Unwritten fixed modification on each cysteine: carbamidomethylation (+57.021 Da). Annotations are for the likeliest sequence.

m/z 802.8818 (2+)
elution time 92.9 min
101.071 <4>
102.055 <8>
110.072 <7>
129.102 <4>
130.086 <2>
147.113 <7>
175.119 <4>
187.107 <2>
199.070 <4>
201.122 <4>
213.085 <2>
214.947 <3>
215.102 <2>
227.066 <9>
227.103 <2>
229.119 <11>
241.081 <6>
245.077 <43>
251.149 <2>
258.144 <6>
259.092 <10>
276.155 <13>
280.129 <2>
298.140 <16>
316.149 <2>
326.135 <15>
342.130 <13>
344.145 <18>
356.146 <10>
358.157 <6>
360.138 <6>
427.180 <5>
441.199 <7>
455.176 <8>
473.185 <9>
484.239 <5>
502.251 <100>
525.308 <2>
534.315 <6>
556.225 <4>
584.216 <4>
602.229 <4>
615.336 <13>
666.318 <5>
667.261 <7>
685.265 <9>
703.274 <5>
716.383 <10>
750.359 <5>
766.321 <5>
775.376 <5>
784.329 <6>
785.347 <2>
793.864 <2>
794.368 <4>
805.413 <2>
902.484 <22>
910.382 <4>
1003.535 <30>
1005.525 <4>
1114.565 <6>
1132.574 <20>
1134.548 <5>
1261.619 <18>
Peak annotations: y1 147.113 | y2 276.155 | y4 502.251 | y5 615.336 | y6 716.383 | y8 902.484 | y9 1003.535 | y10 1132.574 | y11 1261.619 | b2 245.077 | b3 344.145 | b4 473.185 | b5 602.229 | b6 703.274 | y1-H2O 129.102 | y1-NH3 130.086 | y2-H2O 258.144 | y4-H2O 484.239 | y10-H2O 1114.565 | b2-H2O 227.066 | b3-H2O 326.135 | b4-H2O 455.176 | b5-H2O 584.216 | b6-H2O 685.265 | b7-H2O 784.329 | a1 102.055 | a3 316.149 | prec-NH3++ 794.368 | internal VS 187.107 | internal TV 201.122 | internal DV 215.102 | internal PE 227.103 | internal VE 229.119 | internal EE-H2O 241.081 | internal EE 259.092 | internal EET-H2O 342.130 | internal PEE 356.146 | internal EET 360.138
Putative IDs:
1. EDVEETVSTLPEEK: 0.99
Mods: none
Formula: C67H109N15O30
Monoisotopic mass: 1603.7465 Da
Precursor mass error: +1.6 ppm
Matched intensity: 80%
Bonds covered: 10 of 13
Organism: Gallus gallus
Measured neutral mass: 1603.749 Da

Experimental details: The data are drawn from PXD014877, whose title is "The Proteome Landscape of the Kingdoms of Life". Sample conditions: organism: Gallus gallus; fraction: high-pH fraction 7. Digestion of the proteins employed trypsin. The mass spectrometer used was Q Exactive, with HCD as the fragmentation method.